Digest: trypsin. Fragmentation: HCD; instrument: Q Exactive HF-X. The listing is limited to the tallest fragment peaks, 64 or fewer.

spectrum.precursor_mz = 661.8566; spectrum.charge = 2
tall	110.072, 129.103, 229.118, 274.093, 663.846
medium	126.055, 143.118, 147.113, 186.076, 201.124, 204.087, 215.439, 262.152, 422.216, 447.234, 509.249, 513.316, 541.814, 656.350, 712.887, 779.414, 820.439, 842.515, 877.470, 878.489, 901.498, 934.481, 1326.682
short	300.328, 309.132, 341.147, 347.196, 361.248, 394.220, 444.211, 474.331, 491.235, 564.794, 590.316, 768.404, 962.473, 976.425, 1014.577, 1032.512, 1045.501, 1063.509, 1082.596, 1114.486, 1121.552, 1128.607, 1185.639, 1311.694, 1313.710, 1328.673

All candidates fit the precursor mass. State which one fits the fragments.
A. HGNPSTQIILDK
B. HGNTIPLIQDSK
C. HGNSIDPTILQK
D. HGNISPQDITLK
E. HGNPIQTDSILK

Answer: D

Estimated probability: 0.99
Annotated peaks:
immonium H: 110.072
y1-H2O: 129.103
y1: 147.113
b3: 309.132
PQD internal: 341.147
y3: 361.248
a4: 394.220
b4: 422.216
y4: 474.331
b5-H2O: 491.235
b5: 509.249
y8: 901.498
a9: 934.481
b9: 962.473
y9: 1014.577
b10-H2O: 1045.501
b10: 1063.509
y10: 1128.607
y11: 1185.639